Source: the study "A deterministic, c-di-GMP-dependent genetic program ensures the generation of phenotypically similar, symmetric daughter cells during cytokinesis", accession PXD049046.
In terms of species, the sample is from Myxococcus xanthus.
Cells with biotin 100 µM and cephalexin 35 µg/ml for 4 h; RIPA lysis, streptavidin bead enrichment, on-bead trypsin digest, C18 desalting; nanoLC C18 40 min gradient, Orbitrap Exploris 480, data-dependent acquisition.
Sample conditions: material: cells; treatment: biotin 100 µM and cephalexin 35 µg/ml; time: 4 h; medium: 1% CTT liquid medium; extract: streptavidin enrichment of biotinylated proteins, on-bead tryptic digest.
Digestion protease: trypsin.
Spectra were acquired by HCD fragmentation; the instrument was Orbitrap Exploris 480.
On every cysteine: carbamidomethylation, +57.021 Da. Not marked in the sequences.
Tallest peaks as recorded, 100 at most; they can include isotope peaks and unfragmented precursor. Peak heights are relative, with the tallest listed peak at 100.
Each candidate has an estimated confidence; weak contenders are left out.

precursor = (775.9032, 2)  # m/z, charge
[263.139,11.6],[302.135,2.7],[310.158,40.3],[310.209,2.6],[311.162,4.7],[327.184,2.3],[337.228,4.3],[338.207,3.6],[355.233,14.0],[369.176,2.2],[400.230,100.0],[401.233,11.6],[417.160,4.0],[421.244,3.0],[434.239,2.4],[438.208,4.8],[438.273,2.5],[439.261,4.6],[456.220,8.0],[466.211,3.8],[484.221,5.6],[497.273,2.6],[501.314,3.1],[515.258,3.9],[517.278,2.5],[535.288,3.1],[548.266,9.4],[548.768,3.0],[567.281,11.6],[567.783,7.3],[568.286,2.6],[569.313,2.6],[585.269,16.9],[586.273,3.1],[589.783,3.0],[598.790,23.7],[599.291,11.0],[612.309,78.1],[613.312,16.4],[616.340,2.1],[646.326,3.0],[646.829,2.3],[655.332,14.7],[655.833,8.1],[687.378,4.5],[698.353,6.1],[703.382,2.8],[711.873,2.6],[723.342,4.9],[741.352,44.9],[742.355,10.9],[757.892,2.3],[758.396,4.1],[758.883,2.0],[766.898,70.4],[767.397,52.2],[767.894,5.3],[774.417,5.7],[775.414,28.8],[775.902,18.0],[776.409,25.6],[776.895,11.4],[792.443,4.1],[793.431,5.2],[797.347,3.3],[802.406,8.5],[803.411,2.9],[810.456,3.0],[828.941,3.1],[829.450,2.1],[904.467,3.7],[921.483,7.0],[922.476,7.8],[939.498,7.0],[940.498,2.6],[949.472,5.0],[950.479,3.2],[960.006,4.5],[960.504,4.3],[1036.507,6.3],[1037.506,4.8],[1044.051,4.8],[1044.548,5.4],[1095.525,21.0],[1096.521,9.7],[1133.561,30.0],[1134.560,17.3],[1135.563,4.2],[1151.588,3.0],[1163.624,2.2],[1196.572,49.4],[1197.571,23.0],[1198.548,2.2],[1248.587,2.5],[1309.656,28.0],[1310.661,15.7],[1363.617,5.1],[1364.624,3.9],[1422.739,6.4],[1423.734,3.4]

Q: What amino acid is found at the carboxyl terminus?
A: It is arginine (R).

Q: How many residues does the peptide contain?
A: Residues: 12.

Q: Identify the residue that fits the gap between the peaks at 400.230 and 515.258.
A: The step is 115.028; aspartate (D) has residue mass 115.027 and matches it.

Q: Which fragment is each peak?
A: 400.230 (y4), 515.258 (y5 +D), 612.309 (y6 +P), 741.352 (y7 +E), 1095.525 (y8 +K[Biotin]), 548.266 (y8^2+), 1196.572 (y9 +T), 598.790 (y9^2+), 1309.656 (y10 +I), 655.332 (y10^2+), 1422.739 (y11 +L), 711.873 (y11^2+), 355.233 (b3 +QLI), 810.456 (b5 +TK[Biotin]), 939.498 (b6 +E), 723.342 (y7-18), 589.783 (y9-18^2+), 646.326 (y10-18^2+), 338.207 (b3-17), 438.273 (b4-18), 792.443 (b5-18), 793.431 (b5-17), 921.483 (b6-18), 922.476 (b6-17), 1133.561 (b8-18), 567.281 (b8-18^2+), 766.898 (prec-18^2+), 775.902 (prec^2+), 466.211 (int K[Biotin]E-18), 484.221 (int K[Biotin]E), 569.313 (int ITK[Biotin]), 585.269 (int TK[Biotin]E), 698.353 (int ITK[Biotin]E), 401.233 (y4 13C), 548.768 (y8^2+ 13C), 567.783 (b8-18^2+ 13C), 568.286 (b8-18^2+ 13C2), 586.273 (int TK[Biotin]E 13C), 599.291 (y9^2+ 13C), 613.312 (y6 13C), 646.829 (y10-18^2+ 13C), 655.833 (y10^2+ 13C), 742.355 (y7 13C), 767.397 (prec-18^2+ 13C), 767.894 (prec-18^2+ 13C2), 776.409 (prec^2+ 13C), 940.498 (b6 13C), 1096.521 (y8 13C), 1134.560 (b8-18 13C), 1135.563 (b8-18 13C2), 1197.571 (y9 13C), 1310.661 (y10 13C), 1423.734 (y11 13C)

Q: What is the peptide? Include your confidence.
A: QLITK[Biotin]EPDPAGR
How sure: high
Other contenders: none

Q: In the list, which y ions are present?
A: y4, y5, y6, y7, y8, y9, y10 and y11.

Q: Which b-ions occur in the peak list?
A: b3, b5 and b6.

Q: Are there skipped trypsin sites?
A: None present.

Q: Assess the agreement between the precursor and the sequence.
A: A theoretical m/z of 775.9034 puts the error at -0.3 ppm.